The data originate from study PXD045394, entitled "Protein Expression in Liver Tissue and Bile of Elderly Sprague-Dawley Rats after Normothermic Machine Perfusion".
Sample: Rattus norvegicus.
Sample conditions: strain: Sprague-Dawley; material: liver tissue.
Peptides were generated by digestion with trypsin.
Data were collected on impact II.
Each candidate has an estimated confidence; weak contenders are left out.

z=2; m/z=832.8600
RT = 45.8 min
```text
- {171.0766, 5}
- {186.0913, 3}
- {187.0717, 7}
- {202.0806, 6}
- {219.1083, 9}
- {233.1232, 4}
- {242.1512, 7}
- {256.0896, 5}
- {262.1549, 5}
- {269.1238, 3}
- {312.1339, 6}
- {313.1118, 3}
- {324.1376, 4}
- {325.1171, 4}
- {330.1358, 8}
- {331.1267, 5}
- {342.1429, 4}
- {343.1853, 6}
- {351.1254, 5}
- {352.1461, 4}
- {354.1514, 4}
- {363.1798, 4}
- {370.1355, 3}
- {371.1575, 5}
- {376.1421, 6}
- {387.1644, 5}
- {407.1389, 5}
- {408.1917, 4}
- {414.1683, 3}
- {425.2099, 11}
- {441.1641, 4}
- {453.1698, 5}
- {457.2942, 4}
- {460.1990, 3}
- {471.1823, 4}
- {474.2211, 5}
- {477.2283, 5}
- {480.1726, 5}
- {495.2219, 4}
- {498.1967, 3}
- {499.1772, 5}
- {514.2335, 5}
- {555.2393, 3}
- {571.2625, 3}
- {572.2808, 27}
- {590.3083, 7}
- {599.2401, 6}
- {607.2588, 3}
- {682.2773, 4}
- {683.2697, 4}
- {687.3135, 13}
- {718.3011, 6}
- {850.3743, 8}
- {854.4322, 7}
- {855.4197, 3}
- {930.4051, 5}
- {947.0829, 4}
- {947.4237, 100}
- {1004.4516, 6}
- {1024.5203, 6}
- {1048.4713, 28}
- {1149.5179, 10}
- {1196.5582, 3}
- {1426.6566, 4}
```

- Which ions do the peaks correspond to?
  262.1549 y(2)
425.2099 y(3)
572.2808 y(4)
687.3135 y(5)
850.3743 y(6)
947.4237 y(7)
474.2211 y(7)^2
1048.4713 y(8)
1149.5179 y(9)
187.0717 b(2)
331.1267 b(4)
718.3011 b(8)
408.1917 y(3)-NH3
930.4051 y(7)-NH3
256.0896 b(3)-H2O
313.1118 b(4)-H2O
370.1355 b(5)-H2O
498.1967 b(6)-H2O
499.1772 b(6)-NH3
599.2401 b(7)-H2O
202.0806 int(SGG)

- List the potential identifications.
  GESGGQTTPYDFYSR
Reliability: secure